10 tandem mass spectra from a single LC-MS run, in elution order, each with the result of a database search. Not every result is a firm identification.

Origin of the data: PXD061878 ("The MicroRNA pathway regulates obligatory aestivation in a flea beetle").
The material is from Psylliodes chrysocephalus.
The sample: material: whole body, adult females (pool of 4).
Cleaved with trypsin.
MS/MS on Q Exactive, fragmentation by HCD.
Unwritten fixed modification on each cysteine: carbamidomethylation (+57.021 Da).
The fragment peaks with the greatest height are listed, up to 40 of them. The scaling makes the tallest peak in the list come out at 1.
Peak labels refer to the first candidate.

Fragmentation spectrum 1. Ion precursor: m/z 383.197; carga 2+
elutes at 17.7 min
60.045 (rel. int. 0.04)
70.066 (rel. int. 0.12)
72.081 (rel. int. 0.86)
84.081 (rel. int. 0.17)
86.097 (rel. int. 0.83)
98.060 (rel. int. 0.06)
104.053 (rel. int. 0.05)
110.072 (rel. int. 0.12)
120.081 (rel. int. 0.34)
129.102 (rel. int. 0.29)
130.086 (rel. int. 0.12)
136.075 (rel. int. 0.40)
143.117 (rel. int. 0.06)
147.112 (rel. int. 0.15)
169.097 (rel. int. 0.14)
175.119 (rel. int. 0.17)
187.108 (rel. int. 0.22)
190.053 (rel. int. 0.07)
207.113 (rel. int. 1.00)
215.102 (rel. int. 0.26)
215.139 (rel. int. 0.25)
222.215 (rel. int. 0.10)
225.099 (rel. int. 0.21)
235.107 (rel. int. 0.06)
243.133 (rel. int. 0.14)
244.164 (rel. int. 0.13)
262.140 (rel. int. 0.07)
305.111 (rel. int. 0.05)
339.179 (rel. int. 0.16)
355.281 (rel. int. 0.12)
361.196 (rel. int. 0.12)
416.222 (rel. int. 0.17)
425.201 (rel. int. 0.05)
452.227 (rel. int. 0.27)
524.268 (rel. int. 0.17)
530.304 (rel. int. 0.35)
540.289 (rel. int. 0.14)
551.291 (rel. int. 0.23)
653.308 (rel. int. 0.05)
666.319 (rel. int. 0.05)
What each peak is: y1 +R at 175.12 | y4 +GGY at 452.23 | y5 +V at 551.29 | y6 +D at 666.32 | b2 +VD at 215.10 | a2 at 187.11 | imm(V) at 72.08 | imm(Y) at 136.08
What it could be:
- VDVGGYR, 75%
- another sequence or form, 25%

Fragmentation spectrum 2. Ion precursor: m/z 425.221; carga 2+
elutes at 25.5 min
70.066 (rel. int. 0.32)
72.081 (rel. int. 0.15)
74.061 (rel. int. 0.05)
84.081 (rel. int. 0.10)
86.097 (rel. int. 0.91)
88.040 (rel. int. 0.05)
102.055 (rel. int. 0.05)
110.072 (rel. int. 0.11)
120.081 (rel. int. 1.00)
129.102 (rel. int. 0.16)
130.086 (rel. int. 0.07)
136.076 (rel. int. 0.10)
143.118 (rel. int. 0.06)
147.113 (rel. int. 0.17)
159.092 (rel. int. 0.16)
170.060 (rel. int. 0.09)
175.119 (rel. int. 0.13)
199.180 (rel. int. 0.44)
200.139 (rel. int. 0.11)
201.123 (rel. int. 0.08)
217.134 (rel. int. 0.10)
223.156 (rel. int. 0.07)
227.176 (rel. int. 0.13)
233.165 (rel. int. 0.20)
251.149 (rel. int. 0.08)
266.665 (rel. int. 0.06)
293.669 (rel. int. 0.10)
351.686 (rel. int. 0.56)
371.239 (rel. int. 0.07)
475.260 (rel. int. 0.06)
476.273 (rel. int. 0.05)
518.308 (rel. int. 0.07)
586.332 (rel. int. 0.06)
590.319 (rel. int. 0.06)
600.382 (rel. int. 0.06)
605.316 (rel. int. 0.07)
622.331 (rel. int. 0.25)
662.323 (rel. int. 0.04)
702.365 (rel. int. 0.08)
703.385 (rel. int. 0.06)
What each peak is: y1 +K at 147.11 | y4 +LSE at 476.27 | y5 +E at 605.32 | y6 +P at 702.37 | y6++ at 351.69 | y1-H2O at 129.10 | y1-NH3 at 130.09 | a2 at 217.13 | internal LS at 201.12 | imm(P) at 70.07 | imm(K-NH3) at 84.08 | imm(L/I) at 86.10 | imm(E) at 102.06 | imm(F) at 120.08
What it could be:
- FPELSEK, 80%
- another sequence or form, 20%

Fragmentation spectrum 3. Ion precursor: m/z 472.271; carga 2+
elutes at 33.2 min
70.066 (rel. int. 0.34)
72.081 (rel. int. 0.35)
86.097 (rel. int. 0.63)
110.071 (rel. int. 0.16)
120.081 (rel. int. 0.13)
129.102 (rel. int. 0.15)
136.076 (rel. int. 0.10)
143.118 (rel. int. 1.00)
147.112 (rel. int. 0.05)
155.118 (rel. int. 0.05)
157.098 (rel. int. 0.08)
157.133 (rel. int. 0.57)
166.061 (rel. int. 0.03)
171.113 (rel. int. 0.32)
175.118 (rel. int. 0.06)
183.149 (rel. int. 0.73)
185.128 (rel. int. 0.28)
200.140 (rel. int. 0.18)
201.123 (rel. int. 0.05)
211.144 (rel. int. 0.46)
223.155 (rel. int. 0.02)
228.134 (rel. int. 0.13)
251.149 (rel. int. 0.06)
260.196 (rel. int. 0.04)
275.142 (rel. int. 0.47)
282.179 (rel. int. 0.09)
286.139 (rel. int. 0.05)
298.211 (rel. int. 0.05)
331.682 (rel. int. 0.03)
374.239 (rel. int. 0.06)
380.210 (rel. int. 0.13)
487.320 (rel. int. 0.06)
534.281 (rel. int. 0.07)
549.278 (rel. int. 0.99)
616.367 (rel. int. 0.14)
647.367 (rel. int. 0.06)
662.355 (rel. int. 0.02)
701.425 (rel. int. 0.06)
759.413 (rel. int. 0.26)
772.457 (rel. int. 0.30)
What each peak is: y1 +R at 175.12 | y5 at 549.28 | y5++ at 275.14 | y6 +L at 662.36 | y6++ at 331.68 | y7 +P at 759.41 | y7++ at 380.21 | b2 +AL at 185.13 | b3 +P at 282.18 | a2 at 157.13 | internal LP-CO at 183.15 | internal LP at 211.14 | imm(P) at 70.07 | imm(L/I) at 86.10 | imm(Y) at 136.08
What it could be:
- ALPLPGGYR, 55%
- another sequence or form, 45%
Likely also present: AVGVELNLK [z=2] - y1 at 147.11 | b2 at 171.11 | b3 at 228.13 | y2 at 260.20 | y3 at 374.24 | y4 at 487.32 | y5 at 616.37 | y7 at 772.46

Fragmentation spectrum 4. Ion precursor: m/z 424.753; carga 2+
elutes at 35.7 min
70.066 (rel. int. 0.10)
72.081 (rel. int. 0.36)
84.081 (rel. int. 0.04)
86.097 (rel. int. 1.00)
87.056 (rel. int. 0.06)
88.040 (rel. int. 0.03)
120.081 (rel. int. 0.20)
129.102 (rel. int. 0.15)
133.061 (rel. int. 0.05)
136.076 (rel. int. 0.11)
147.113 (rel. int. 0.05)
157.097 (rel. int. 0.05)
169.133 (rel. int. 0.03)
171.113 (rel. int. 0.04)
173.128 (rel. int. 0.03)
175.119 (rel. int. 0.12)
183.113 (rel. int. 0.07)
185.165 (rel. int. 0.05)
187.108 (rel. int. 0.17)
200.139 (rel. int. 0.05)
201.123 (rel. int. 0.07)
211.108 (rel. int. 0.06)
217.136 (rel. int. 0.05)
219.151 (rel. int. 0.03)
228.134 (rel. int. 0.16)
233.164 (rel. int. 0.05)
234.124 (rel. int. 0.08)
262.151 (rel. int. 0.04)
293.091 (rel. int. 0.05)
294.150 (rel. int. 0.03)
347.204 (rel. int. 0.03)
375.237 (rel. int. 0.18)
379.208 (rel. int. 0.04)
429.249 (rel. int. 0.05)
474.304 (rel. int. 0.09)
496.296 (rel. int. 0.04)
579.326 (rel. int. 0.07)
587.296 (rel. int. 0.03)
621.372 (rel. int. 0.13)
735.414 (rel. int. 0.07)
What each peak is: y1 +R at 175.12 | y2 +S at 262.15 | y3 +L at 375.24 | y4 +V at 474.30 | y5 +F at 621.37 | y6 +N at 735.41 | b2 +IN at 228.13 | b2-NH3 at 211.11 | a2 at 200.14 | a3 at 347.20 | internal LS-CO at 173.13 | internal LS-H2O at 183.11 | internal LS at 201.12 | imm(V) at 72.08 | imm(L/I) at 86.10 | imm(N) at 87.06 | imm(F) at 120.08
What it could be:
- INFVLSR, 95%
Calculated mass: 847.4916 Da
Order not shown by the fragments: none

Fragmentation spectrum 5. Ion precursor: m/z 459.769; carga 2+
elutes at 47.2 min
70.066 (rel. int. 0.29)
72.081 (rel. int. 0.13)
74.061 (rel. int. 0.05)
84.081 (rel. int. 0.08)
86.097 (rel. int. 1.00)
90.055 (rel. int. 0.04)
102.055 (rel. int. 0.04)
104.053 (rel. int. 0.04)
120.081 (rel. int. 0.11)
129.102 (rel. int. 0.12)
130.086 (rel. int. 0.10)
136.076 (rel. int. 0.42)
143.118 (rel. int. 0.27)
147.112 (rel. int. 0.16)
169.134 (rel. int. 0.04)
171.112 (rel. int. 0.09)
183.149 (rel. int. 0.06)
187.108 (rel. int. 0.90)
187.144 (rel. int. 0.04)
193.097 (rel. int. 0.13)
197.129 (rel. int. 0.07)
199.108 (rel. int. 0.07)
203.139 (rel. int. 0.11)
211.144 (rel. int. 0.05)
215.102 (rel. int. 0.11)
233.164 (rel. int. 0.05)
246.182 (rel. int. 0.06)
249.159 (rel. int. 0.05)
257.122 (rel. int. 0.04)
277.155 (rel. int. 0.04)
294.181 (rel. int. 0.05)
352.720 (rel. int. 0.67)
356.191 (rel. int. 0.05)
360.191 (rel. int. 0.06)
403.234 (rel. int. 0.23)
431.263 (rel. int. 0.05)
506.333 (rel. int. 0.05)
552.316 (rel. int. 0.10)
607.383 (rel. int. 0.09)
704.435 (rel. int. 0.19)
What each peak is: y1 +K at 147.11 | y2 +V at 246.18 | y4 +IF at 506.33 | y5 +T at 607.38 | y6 +P at 704.44 | y6++ at 352.72 | b2 +DV at 215.10 | y1-H2O at 129.10 | y1-NH3 at 130.09 | a2 at 187.11 | internal VP-CO at 169.13 | internal PT-CO at 171.11 | internal VP at 197.13 | internal PT at 199.11 | imm(P) at 70.07 | imm(V) at 72.08 | imm(T) at 74.06 | imm(K-NH3) at 84.08 | imm(L/I) at 86.10 | imm(F) at 120.08
What it could be:
- DVPTIFVK, 85%
- another sequence or form, 15%
Calculated mass: 917.5222 Da
Order not shown by the fragments: D1-V2, I5-F6

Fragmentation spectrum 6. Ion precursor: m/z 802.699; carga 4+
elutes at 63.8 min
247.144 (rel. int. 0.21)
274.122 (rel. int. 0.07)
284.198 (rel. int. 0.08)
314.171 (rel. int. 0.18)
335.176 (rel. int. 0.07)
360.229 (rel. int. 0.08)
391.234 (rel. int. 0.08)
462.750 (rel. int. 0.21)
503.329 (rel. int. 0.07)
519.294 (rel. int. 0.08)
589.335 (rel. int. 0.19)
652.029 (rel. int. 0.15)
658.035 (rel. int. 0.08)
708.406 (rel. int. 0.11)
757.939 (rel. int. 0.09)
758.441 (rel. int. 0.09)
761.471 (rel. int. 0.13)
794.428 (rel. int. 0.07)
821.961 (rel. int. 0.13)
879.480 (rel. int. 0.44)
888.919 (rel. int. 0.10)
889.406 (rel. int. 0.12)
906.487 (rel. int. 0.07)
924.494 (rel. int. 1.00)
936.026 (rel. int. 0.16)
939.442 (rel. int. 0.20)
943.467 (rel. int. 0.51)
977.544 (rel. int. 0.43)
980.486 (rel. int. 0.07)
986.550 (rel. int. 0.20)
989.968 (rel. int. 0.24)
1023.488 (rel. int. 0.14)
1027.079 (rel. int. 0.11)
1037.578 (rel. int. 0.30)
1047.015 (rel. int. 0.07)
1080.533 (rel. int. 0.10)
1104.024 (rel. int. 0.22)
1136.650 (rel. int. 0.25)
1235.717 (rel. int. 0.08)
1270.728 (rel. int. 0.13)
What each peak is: nothing assigned
What it could be: none found

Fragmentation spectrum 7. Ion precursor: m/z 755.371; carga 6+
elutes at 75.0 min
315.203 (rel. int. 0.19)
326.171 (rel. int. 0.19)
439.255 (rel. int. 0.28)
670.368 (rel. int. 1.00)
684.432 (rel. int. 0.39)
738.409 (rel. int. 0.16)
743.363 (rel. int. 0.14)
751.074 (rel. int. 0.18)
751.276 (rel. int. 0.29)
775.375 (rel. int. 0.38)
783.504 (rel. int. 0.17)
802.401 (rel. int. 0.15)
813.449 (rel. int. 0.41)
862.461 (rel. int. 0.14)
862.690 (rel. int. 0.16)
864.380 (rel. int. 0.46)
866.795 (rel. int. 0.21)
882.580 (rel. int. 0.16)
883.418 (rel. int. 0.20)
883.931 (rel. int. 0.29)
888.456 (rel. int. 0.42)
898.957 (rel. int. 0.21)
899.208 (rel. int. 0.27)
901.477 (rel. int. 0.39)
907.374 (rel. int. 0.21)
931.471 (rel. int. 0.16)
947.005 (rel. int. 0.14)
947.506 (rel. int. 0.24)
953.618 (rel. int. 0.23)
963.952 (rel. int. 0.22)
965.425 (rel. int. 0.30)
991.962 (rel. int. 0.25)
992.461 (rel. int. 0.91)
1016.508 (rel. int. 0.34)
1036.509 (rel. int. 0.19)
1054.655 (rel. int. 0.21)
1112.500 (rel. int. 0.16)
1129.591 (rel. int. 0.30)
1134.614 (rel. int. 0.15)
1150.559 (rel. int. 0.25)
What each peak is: nothing assigned
What it could be: unassigned

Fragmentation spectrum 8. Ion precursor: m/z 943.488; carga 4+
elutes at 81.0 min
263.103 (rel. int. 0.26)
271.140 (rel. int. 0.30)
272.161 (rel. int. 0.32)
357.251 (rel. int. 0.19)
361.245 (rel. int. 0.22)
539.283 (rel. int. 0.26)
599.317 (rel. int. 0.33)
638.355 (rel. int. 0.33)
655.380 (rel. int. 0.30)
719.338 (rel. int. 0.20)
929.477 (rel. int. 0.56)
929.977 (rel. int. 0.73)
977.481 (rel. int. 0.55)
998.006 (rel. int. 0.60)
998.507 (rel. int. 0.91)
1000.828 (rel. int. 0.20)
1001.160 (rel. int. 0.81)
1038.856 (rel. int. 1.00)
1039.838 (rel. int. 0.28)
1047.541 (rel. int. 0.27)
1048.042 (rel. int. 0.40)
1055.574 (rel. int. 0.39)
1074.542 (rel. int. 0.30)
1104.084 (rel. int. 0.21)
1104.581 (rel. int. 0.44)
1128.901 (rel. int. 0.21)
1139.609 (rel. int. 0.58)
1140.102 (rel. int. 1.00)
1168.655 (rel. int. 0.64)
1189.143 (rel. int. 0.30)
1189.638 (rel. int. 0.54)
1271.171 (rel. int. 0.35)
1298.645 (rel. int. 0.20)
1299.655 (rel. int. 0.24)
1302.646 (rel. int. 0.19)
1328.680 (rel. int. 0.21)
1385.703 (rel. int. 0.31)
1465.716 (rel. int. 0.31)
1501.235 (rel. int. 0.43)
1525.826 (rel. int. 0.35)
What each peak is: nothing assigned
What it could be: unknown

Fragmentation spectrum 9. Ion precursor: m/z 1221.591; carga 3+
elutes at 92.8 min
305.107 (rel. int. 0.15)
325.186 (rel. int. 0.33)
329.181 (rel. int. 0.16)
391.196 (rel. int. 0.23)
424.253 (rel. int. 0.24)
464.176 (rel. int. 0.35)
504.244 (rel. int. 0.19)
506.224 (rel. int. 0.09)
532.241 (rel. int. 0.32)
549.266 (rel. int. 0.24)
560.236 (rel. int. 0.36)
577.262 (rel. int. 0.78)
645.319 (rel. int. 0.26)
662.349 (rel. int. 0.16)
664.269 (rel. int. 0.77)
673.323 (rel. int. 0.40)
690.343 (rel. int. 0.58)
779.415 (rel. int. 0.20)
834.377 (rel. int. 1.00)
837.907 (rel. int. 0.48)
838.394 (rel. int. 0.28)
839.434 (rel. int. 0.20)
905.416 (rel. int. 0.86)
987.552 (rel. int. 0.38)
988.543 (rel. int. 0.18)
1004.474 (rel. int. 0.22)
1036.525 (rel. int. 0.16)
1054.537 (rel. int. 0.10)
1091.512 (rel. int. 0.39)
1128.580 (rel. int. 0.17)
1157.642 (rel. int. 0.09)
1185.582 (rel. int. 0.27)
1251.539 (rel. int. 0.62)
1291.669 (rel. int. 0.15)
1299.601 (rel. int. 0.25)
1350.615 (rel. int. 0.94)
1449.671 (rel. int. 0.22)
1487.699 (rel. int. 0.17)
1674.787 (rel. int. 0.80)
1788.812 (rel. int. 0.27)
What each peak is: y4 at 504.24 | y5 +C at 664.27 | y7 +GL at 834.38 | y8 +A at 905.42 | y9 +V at 1004.47 | y10 +S at 1091.51 | y11 +C at 1251.54 | y12 +V at 1350.62 | y13 +V at 1449.67 | y15 +PQ at 1674.79 | y15++ at 837.91 | y16 +N at 1788.81 | b5 at 577.26 | b6 +I at 690.34 | b10 at 1128.58 | b5-NH3 at 560.24 | b6-NH3 at 673.32 | a5 at 549.27 | a6 at 662.35 | internal PQV at 325.19 | internal NYI at 391.20 | internal PQVV at 424.25 | internal ADNY at 464.18 | internal DNYI at 506.22
What it could be:
- IADNYIPDLIDTLASQMNPQVVCSVAGLCNNEK, 90%
Calculated mass: 3661.7426 Da
Order not shown by the fragments: I1-Y5, P7-I10, D11-M17, P19-Q20, G27-L28, N30-K33

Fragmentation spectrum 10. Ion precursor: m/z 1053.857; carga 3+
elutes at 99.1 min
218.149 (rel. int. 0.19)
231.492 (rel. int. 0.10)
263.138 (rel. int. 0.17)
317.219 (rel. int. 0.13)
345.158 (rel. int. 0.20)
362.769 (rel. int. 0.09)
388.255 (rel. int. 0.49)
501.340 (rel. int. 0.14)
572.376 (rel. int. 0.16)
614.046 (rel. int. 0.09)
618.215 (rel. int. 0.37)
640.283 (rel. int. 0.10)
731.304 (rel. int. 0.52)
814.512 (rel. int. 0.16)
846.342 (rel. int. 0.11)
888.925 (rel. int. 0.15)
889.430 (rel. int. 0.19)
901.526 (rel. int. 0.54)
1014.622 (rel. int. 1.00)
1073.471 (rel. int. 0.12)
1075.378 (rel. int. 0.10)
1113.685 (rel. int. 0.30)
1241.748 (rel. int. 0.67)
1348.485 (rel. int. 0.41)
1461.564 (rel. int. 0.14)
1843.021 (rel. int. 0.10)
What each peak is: y2 +AK at 218.15 | y3 +V at 317.22 | y4 +A at 388.26 | y5 +I at 501.34 | y6 +A at 572.38 | y8 +EI at 814.51 | y9 +S at 901.53 | y10 +I at 1014.62 | y11 +V at 1113.69 | y12 +Q at 1241.75 | b5 at 618.22 | b6 +I at 731.30 | b7 +D at 846.34 | b9 +ND at 1075.38 | b12 +TGD at 1348.49 | b13 +I at 1461.56 | internal LCA at 345.16
What it could be:
- DLDNCIDNDTGDILCAIQVISEIAIAVAK, 99%
Calculated mass: 3158.5475 Da
Order not shown by the fragments: D1-C5, N8-D9, T10-D12, L14-I17, E22-I23, A28-K29